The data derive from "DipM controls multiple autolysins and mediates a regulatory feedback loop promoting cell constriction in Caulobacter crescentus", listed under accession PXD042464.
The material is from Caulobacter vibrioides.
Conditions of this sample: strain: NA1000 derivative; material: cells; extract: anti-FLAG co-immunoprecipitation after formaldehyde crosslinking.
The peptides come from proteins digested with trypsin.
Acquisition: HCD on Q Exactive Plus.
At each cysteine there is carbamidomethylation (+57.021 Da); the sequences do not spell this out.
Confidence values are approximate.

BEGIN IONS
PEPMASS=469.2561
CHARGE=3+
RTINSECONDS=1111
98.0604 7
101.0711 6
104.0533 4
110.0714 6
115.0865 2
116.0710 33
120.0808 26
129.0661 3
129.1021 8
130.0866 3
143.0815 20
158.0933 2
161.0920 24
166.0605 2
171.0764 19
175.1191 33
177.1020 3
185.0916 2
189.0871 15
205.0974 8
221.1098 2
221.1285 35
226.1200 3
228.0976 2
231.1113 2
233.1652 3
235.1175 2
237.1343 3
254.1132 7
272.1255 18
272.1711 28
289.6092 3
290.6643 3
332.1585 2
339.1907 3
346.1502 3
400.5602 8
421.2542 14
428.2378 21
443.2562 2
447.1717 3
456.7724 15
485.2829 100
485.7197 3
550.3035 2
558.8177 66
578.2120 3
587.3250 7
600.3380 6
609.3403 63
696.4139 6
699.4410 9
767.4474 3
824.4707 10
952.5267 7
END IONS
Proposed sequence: STTFGAGASRPVVR, 0.90
Modified residues: none | Molecular formula: C60H100N20O19 | Calculated monoisotopic mass: 1404.7474 Da | Precursor mass error: -0.6 ppm | Share of listed intensity explained: 65% | Cleavages seen: 6 of 13 | Protein's organism: Caulobacter vibrioides | Precursor neutral mass: 1404.746 Da
Peak labels:
485.2829: y10^2
558.8177: y11^2
609.3403: y12^2
175.1191: y1
120.0808: F immonium
161.0920: a2
171.0764: b2-18
272.1255: b3-18
456.7724: y9^2
189.0871: b2
421.2542: y8^2
824.4707: y8-17
205.0974: FG internal
952.5267: y10-17
696.4139: y6-17
101.0711: GA-28 internal
600.3380: y12-18^2
177.1020: FG-28 internal
129.0661: GA internal
767.4474: y7-17
158.0933: y1-17
550.3035: y11-17^2